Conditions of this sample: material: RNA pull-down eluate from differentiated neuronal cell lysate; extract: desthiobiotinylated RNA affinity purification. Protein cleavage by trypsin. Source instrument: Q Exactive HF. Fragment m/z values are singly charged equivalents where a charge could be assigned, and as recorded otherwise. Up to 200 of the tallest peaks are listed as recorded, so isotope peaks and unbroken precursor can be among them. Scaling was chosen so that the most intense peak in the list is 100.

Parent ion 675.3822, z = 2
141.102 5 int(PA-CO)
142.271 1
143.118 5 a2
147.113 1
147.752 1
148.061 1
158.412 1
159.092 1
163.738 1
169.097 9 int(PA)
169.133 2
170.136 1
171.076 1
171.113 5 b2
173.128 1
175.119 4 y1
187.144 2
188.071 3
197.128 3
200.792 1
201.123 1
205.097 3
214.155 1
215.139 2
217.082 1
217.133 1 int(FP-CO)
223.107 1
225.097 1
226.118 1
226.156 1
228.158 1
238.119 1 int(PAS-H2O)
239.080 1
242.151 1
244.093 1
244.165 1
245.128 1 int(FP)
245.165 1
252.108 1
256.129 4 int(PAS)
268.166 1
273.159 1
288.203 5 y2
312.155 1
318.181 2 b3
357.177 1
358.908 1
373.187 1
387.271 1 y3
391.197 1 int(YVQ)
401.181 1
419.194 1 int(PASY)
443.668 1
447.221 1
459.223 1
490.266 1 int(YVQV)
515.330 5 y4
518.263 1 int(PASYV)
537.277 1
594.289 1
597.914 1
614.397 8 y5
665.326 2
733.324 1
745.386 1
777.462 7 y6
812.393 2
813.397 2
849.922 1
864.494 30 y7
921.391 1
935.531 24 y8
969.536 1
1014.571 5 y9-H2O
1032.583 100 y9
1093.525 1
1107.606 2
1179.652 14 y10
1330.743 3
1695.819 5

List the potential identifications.
GLFPASYVQVIR, probability 99%